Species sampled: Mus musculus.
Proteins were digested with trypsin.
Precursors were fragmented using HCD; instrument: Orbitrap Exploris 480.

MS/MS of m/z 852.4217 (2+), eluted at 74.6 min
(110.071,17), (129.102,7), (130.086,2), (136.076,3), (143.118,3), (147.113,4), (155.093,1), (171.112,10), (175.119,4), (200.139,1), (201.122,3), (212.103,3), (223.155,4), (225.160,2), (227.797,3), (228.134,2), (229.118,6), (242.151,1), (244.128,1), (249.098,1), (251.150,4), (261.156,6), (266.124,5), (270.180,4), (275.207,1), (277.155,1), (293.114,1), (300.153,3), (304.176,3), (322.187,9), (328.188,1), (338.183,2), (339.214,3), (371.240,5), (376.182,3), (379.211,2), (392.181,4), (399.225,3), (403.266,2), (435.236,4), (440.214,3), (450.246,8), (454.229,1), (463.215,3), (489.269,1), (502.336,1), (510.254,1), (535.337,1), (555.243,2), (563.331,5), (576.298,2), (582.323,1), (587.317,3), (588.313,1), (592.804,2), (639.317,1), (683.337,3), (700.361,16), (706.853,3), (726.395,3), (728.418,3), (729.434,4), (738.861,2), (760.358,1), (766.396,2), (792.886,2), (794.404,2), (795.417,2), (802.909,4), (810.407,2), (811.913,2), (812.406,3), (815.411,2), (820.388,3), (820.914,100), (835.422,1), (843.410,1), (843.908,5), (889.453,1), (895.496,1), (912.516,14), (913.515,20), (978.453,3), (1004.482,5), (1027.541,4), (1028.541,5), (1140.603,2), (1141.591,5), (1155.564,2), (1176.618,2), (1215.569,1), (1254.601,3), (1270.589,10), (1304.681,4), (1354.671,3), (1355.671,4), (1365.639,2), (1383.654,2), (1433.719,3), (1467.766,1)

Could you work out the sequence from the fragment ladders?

The precursor ion at m/z 852.4217 carries charge 2+, so its neutral mass is 1702.829 Da.

y series read C-terminus first; origin at water plus a proton (19.018):
y1 147.113: +128.095 = K
y2 261.156: +114.043 = N
y3 376.182: +115.026 = D
y4 489.269: +113.087 = L/I
y6 700.361: +211.092 = a mass that would fit N + P
y8 978.453: +278.092 = a mass that would fit D + Y, or F + M, or M + M(+15.99)
y10 1254.601: +276.148 = a mass that would fit L/I + Y
Interval from the last y ion to the full peptide (MH+): 449.24 = unidentified residues

Start at 1.007 (a proton) and follow the b series from the N-terminus:
b(n) 322.187: +321.180 = unidentified residues
b(n) 450.246: +128.059 = Q
b(n) 563.331: +113.085 = L/I
b(n) 726.395: +163.064 = Y
b(n) 889.453: +163.058 = Y
b(n) 1004.482: +115.029 = D
b(n) 1215.569: +211.087 = a mass that would fit N + P

So far the sequence reads <gap 321.180>QLYYD<gap 211.087>LDNK, with masses in place of the unread parts. I and L are not distinguished.

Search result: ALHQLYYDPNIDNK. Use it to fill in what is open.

321.180 = ALH (calculated 321.180)
211.087 = PN (calculated 211.096)
Total: 1702.831 Da calculated, 1702.829 Da from the precursor.

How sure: secure, 99%
Peaks accounted for: 110.071 immonium H | 700.361 y6 | 322.187 b3 | 450.246 b4 | 129.102 y1-H2O | 261.156 y2 | 563.331 b5 | 1004.482 b8 | 843.908 precursor-NH3^2 | 147.113 y1 | 376.182 y3 | 726.395 b6 | 440.214 internal-DPNI | 683.337 y6-NH3 | 1254.601 y10 | 136.076 immonium Y | 304.176 b3-H2O | 978.453 y8 | 130.086 y1-NH3 | 555.243 internal-LYYD | 1365.639 y11-NH3 | 379.211 internal-LHQ | 244.128 y2-NH3 | 760.358 y12^2 | 489.269 y4 | 1215.569 b10 | 843.410 precursor-H2O^2 | 889.453 b7 | 535.337 a5